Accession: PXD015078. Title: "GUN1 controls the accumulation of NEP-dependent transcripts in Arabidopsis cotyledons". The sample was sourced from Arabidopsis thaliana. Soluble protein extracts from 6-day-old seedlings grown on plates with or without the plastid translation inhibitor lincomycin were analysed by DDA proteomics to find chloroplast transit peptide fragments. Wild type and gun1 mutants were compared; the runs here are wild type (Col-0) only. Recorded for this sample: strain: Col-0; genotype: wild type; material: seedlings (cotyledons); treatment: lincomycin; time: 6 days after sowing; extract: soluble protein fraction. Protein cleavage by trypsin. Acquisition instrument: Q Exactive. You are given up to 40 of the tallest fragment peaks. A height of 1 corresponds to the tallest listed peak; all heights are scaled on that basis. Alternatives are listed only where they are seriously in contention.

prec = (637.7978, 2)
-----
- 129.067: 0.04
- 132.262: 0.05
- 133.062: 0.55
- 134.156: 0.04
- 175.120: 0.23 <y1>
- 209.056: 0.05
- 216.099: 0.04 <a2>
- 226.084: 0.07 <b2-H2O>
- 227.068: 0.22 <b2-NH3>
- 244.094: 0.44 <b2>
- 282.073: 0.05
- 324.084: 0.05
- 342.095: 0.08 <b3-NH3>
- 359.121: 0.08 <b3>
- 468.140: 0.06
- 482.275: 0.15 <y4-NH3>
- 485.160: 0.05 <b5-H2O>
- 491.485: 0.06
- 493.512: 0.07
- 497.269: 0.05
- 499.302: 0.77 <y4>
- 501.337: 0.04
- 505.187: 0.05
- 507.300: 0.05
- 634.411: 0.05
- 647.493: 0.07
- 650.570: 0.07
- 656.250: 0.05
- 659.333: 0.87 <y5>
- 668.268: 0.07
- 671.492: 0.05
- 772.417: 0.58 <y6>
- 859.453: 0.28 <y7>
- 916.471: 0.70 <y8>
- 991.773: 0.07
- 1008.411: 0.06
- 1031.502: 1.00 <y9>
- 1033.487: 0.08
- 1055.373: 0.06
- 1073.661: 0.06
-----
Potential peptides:
  DQDGSIC[Carbamidomethyl]PNIR - very strong
Molecular formula: C50H83N17O20S
Precursor error: +7.0 ppm
Neutral mass: 1273.581 Da
Residues whose order the peaks leave open: D1-Q2, P8-I10